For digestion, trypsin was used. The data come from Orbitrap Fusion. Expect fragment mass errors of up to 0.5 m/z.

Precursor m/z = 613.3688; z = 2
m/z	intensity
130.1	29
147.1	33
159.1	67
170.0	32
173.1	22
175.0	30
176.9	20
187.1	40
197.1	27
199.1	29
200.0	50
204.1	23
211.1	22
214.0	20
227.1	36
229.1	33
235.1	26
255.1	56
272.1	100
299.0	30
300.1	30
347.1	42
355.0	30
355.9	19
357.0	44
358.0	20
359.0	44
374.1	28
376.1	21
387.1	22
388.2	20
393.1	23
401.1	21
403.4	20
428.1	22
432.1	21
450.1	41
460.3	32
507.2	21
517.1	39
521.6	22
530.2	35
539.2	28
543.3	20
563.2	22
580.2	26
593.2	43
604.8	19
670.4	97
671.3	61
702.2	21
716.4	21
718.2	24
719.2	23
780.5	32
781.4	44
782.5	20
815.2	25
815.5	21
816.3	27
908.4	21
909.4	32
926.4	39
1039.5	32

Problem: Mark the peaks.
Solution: 147.1 -> y1 +K; 347.1 -> y3 +SL; 460.3 -> y4 +L; 670.4 -> y6 +PL; 926.4 -> y8 +QQ; 1039.5 -> y9 +L; 300.1 -> b2 +WL; 428.1 -> b3 +Q; 130.1 -> y1-17; 539.2 -> b4-17; 272.1 -> a2

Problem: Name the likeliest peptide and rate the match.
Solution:
1. WLQQPLLSLK | 99%